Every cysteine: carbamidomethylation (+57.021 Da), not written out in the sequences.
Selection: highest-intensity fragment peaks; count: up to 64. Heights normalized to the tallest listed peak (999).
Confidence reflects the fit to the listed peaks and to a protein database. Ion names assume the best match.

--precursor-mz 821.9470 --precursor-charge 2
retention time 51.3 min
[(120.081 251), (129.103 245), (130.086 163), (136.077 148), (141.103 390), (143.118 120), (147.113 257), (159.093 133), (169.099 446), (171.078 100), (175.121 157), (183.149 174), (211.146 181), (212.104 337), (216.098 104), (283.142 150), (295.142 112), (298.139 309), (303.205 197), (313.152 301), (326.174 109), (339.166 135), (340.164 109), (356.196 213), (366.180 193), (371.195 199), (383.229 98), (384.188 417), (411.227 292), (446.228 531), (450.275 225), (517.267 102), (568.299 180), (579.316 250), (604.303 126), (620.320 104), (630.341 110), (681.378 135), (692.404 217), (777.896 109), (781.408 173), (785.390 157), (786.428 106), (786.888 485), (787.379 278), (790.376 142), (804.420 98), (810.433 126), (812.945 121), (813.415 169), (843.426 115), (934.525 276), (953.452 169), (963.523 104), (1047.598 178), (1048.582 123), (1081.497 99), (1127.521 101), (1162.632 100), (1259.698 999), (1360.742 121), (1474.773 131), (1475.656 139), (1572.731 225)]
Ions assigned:
m/z 147.11: y1
m/z 303.21: y2
m/z 450.28: y3
m/z 579.32: y4
m/z 692.40: y5
m/z 934.53: y7
m/z 1047.60: y8
m/z 1162.63: y9
m/z 1259.70: y10
m/z 630.34: y10++
m/z 1360.74: y11
m/z 1474.77: y12
m/z 786.43: y13++
m/z 169.10: b2
m/z 283.14: b3
m/z 384.19: b4
m/z 129.10: y1-H2O
m/z 130.09: y1-NH3
m/z 777.90: y13-NH3++
m/z 366.18: b4-H2O
m/z 804.42: b8-H2O
m/z 141.10: a2
m/z 356.20: a4
m/z 812.95: parent-H2O++
m/z 813.42: parent-NH3++
m/z 212.10: int(PN)
m/z 216.10: int(NT)
m/z 295.14: int(PNT-H2O)
m/z 313.15: int(PNT)
m/z 326.17: int(PDI)
m/z 568.30: int(PDILE)
m/z 120.08: immonium F
Best match: APNTPDILEIEFK[+27.9949]K
ID confidence: very likely, 90%
Other candidates: none
Mods: formylation on K13 | Chemical formula: C75H119N17O24 | Error: +11.0 ppm | Share of listed intensity explained: 57% | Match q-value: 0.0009 | Order taken from the database: L8-E9

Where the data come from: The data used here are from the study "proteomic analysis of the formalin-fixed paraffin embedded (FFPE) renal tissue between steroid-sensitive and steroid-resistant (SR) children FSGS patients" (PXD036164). Source organism: Homo sapiens. Recorded for this sample: material: kidney biopsy, formalin-fixed paraffin-embedded; clinical group: focal segmental glomerulosclerosis (children). Digestion protease: trypsin. Run on Q Exactive HF, fragmented with HCD.